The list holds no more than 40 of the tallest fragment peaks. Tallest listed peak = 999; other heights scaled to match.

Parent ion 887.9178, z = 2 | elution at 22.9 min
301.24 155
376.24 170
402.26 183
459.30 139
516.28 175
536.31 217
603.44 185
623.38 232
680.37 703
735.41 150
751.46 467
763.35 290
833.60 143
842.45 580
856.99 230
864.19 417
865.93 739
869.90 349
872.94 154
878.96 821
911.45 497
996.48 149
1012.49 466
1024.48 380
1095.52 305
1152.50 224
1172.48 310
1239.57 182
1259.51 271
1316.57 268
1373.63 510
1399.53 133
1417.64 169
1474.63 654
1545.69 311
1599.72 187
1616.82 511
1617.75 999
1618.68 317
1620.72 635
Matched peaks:
| m/z | ion |
|---|---|
| 301.24 | b1+ |
| 376.24 | y1+ |
| 402.26 | b2+ |
| 459.30 | b3+ |
| 516.28 | b4+ |
| 536.31 | y2+ |
| 603.44 | b5+ |
| 623.38 | y3+ |
| 680.37 | y4+ |
| 735.41 | a6+ |
| 751.46 | y5+ |
| 763.35 | b6+ |
| 878.96 | parent-H2O++ |
| 911.45 | y6+ |
| 996.48 | a8+ |
| 1012.49 | y7+ |
| 1024.48 | b8+ |
| 1095.52 | b9+ |
| 1152.50 | b10+ |
| 1172.48 | y8+ |
| 1239.57 | b11+ |
| 1259.51 | y9+ |
| 1316.57 | y10+ |
| 1373.63 | y11+ |
| 1399.53 | b12+ |
| 1474.63 | y12+ |
Putative peptide: (+229.16)-ATGGSC(+57.02)TC(+57.02)AGSC(+57.02)K(+229.16), firm, 99%
PTMs: a TMT 6/10/11-plex tag on the N-terminus, carbamidomethylation on C6, carbamidomethylation on C8, carbamidomethylation on C12 and a TMT 6/10/11-plex tag on K13
Theoretical neutral mass: 1773.8214 Da
Mass error: -0.2 ppm
Bond coverage: 12 of 12
Protein match: Metallothionein-1E (MT1E, P04732)
Protein positions: 8-20
Organism: Homo sapiens
Order not fixed by the main ion series: none

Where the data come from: Taxon: Homo sapiens. Conditions of this sample: fraction: 18. Proteins were cut into peptides with trypsin. Run on Orbitrap Fusion Lumos, fragmented with CID. The fragment scans are low resolution (about ±0.5 m/z).